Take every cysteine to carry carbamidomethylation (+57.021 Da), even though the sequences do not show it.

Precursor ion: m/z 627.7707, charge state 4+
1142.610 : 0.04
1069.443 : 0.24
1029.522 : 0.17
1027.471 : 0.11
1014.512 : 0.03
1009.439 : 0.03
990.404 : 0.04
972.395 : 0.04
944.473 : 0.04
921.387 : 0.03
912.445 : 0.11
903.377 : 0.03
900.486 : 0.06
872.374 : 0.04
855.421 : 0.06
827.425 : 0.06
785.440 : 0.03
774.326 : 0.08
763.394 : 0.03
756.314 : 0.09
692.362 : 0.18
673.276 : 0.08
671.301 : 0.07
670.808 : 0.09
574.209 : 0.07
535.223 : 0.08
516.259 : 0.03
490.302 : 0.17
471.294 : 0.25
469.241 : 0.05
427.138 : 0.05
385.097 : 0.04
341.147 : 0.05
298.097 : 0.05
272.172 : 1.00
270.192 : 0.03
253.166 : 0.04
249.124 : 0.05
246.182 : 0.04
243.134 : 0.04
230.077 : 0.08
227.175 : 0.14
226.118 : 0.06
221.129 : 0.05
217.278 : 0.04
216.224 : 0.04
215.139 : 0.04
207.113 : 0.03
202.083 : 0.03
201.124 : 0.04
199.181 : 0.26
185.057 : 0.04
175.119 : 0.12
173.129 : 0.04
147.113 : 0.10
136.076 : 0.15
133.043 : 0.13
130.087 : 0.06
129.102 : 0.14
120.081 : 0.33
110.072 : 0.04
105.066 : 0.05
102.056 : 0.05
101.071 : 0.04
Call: CHEFVTFSCPGADKGPDTDDPR - 90%
Cleavages seen: 10 of 21 | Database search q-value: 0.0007 | Taxon: Homo sapiens | Stretches of unproven order: C1-H2, S8-C9, P10-K14, G15-D20
Peak annotations: [(175.119, "y1"), (272.172, "y2"), (872.374, "y8"), (670.808, "y13(2+)"), (298.097, "b2"), (427.138, "b3"), (574.209, "b4"), (673.276, "b5"), (774.326, "b6"), (921.387, "b7"), (756.314, "b6-H2O"), (903.377, "b7-H2O"), (133.043, "a1"), (226.118, "internal-PGA"), (341.147, "internal-PGAD"), (469.241, "internal-PGADK"), (102.056, "imm E"), (110.072, "imm H"), (120.081, "imm F")]

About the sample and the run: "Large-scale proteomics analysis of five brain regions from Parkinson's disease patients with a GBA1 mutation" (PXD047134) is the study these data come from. The sample was prepared from Homo sapiens. The enzyme used for digestion was trypsin. Instrument = Q Exactive HF; fragmentation = HCD.